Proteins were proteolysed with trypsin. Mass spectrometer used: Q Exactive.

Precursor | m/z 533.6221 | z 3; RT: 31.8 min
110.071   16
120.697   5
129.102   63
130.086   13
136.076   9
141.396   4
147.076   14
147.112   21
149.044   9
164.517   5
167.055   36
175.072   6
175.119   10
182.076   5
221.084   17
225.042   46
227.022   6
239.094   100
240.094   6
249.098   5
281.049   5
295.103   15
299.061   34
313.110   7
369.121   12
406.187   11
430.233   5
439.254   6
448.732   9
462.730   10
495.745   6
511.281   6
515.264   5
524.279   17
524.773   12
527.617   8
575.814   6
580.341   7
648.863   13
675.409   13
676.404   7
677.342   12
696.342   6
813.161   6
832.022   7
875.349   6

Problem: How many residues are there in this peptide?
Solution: Length: 14 residues.

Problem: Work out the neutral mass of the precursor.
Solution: Neutral mass: 1597.844 Da; formula: (m/z − 1.00728) × 3.

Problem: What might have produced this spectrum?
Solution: SSQHKQDLTEKAVK - 0.99

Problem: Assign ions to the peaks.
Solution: 129.102 (y1-H2O), 147.112 (y1), 110.071 (Imm-H), 147.076 (a2), 130.086 (y1-NH3), 675.409 (y6), 648.863 (y11^2), 677.342 (b12^2), 406.187 (b7^2), 462.730 (b8^2), 527.617 (prec-H2O^3), 580.341 (y10^2), 175.072 (b2), 696.342 (b6)

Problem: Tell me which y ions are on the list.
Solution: y1, y6, y10 and y11.

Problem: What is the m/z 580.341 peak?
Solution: The signal at m/z 580.341 is annotated y10^2: the last 10 residues (KQDLTEKAVK), charge 2+.

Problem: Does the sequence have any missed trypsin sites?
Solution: 2 altogether: after K5 and K11.

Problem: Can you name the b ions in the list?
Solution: b2, b6, b7, b8 and b12.